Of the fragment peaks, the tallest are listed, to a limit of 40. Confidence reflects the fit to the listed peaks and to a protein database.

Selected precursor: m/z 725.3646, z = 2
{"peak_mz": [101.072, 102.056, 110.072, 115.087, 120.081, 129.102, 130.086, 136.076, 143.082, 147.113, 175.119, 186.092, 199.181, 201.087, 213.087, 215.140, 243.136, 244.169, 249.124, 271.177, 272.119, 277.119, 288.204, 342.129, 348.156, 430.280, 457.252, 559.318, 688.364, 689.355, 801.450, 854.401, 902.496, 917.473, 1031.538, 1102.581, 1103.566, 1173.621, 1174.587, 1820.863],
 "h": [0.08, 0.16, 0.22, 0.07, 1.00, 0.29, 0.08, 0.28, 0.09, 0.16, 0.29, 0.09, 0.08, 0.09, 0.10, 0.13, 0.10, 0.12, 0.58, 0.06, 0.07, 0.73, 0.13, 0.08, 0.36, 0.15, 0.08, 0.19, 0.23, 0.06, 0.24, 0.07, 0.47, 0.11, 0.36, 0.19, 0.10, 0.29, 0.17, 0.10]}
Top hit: FEAAETLEEAALR (confident)
Modified residues: none
Formula: C63H100N16O23
Error: -0.1 ppm
Matched intensity: 72%
Bonds covered: 10 of 12
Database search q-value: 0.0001
Neutral mass: 1448.715 Da
Order not shown by the fragments: F1-E2
Peak assignments:
102.056,immonium E
115.087,AA-CO internal
120.081,immonium F
143.082,AA internal
175.119,y1
201.087,EA internal
215.140,TL internal
243.136,LE internal
249.124,a2
271.177,y2-NH3
277.119,b2
288.204,y2
348.156,b3
430.280,y4
559.318,y5
688.364,y6
801.450,y7
902.496,y8
1031.538,y9
1102.581,y10
1173.621,y11

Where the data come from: Species: Rattus norvegicus. Conditions of this sample: material: primary hippocampal neurons, immunoprecipitate; time: 10 days in vitro. Proteolysis: trypsin. Mass spectrometer: Q Exactive HF-X. Peaks come from MaxQuant's processed lists, in which most multiply charged fragments are given as 1+.